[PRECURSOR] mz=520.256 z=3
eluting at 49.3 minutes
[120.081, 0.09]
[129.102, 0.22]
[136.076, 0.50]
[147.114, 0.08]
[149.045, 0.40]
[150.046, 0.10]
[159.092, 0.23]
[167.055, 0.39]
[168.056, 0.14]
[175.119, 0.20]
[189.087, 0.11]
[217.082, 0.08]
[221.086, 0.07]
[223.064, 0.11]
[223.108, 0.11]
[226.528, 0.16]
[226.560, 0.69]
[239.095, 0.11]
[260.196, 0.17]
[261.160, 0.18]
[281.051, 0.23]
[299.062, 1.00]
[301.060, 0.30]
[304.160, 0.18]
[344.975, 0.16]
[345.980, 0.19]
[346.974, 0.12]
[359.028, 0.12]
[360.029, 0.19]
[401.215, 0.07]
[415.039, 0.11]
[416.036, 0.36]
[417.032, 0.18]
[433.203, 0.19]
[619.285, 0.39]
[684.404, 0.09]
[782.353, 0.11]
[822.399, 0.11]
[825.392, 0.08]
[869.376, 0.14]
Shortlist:
  LDKYAVSYWEER (confidence 99%)
Mods: none
Molecular formula: C72H103N17O22
Calculated monoisotopic mass: 1557.7464 Da
Backbone bonds with an ion: 6 of 11
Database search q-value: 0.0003
Source protein: beta-glucosidase (FOMPIDRAFT_80649, S8DU32)
Residues: 810-821
Measured neutral mass: 1557.746 Da
Stretches of unproven order: L1-V6
Assignments:
  136.076 immonium Y
  619.285 y4+
  159.092 immonium W
  175.119 y1+
  433.203 y3+
  304.160 y2+
  869.376 y6+
  782.353 y5+

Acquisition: Source species: Fomitopsis pinicola. Protein cleavage by trypsin. The instrument in this experiment was Orbitrap Exploris 480.